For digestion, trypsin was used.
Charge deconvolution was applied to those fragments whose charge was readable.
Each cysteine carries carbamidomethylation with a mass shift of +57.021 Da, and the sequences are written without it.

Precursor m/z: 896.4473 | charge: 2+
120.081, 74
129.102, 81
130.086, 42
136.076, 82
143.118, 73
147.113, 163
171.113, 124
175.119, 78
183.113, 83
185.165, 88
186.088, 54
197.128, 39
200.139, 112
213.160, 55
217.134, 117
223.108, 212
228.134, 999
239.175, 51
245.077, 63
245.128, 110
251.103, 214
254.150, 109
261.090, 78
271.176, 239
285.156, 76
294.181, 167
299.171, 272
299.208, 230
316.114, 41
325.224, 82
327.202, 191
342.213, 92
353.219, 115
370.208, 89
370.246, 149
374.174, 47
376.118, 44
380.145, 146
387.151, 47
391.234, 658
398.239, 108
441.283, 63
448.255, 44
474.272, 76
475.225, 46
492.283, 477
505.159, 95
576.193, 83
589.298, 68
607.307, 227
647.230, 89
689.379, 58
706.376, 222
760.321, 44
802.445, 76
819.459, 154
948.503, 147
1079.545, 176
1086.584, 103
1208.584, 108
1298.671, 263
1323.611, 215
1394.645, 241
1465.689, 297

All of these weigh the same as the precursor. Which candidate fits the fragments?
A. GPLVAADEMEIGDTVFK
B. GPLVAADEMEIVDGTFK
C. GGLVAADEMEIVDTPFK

The answer is C. For the b and y ions, the match counts are 2 for A, 2 for B and 16 for C.

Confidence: 99%
Peak assignments: 147.113 is y(1), 294.181 is y(2), 391.234 is y(3), 492.283 is y(4), 607.307 is y(5), 706.376 is y(6), 819.459 is y(7), 948.503 is y(8), 1079.545 is y(9), 1208.584 is y(10), 1323.611 is y(11), 1394.645 is y(12), 1465.689 is y(13), 228.134 is b(3), 327.202 is b(4), 398.239 is b(5), 129.102 is y(1)-H2O, 130.086 is y(1)-NH3, 474.272 is y(4)-H2O, 589.298 is y(5)-H2O, 200.139 is a(3), 299.208 is a(4), 370.246 is a(5), 143.118 is GL-CO internal, 171.113 is GL internal, 185.165 is LV-CO internal, 213.160 is LV internal, 217.134 is PF-CO internal, 245.077 is DE internal, 245.128 is PF internal, 261.090 is EM internal, 316.114 is ADE internal, 374.174 is MEI internal, 376.118 is DEM internal, 387.151 is AADE internal, 505.159 is DEME internal, 120.081 is imm(F)